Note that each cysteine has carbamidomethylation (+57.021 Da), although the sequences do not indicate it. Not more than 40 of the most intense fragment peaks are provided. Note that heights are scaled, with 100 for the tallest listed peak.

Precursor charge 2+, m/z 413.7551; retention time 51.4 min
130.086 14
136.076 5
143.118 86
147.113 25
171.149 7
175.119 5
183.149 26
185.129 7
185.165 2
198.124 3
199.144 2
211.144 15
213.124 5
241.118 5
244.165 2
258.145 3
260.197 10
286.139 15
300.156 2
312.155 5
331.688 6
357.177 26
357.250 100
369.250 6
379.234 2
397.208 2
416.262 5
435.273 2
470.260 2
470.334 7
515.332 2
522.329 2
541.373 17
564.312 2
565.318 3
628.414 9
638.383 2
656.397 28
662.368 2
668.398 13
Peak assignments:
y1-17: 130.086
y1: 147.113
y2: 260.197
b3: 300.156
b4: 357.177
y3: 357.250
b5: 470.260
y4: 470.334
Suggested sequence: GELGIPLK
Match confidence: 85%
Other possibilities: GLEGIPLK (confidence 10%)
Precursor mass error: -0.4 ppm; Intensity explained: 39%; Cleavages seen: 5 of 7; Protein match: Chromatin assembly factor 1 subunit B (Chaf1b, Q9D0N7); Order taken from the database: G1-L3

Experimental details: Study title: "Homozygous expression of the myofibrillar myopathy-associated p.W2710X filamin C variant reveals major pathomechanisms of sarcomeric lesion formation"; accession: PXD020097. The sample was taken from Mus musculus. Laser microdissection of type I and II soleus fiber sarcoplasm; formic acid lysis, reduction/alkylation, tryptic digestion; ~200 ng peptides on UltiMate 3000 nano LC coupled to Q Exactive, label-free DDA; Mascot search, spectral counting. Digestion of the proteins employed trypsin. MS used: Q Exactive.